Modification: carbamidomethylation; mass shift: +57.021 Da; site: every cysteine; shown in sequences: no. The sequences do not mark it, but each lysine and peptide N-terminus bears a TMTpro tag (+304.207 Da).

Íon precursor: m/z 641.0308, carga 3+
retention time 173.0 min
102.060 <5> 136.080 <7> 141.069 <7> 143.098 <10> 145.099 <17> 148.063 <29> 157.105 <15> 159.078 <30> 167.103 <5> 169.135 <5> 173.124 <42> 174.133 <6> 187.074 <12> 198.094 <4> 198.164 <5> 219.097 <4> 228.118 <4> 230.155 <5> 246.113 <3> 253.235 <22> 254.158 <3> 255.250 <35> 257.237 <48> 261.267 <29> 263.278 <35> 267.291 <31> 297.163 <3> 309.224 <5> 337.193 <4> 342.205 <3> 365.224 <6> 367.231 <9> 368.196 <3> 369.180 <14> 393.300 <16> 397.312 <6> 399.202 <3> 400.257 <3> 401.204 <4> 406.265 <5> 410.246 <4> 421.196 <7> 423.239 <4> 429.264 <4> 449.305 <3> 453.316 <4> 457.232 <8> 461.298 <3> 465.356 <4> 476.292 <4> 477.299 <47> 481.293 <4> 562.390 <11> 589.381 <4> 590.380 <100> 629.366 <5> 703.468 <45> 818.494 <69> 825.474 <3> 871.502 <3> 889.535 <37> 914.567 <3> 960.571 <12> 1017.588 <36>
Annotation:
148.063: y1 +E
219.097: y2 +A
421.196: y4 +TT
406.265: b1 +T
477.299: b2 +A
590.380: b3 +L
703.468: b4 +L
818.494: b5 +D
889.535: b6 +A
960.571: b7 +A
1017.588: b8 +G
449.305: a2
562.390: a3
159.078: int AS
342.205: int LLD
Call: TALLDAAGVASLLTTAE (secure, 99%)
Modified residues: only the fixed ones
Chemical formula: C78[13C]7H146N18[15N]2O29
Theoretical neutral mass: 1920.0740 Da
Bond coverage: 11 of 16
Neutral mass: 1920.071 Da
Cleavage: one end was not made by the enzyme
Order not fixed by the main ion series: V9-L13

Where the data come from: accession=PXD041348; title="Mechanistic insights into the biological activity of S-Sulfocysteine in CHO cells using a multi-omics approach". The analysed material came from Cricetulus griseus. Sample details: run type: fraction series; strain: CHO-K1 GS; material: cells; extract: tryptic peptides, high pH reversed-phase fraction; fraction: fraction 3. Protein cleavage by trypsin. Spectra were acquired on timsTOF Pro.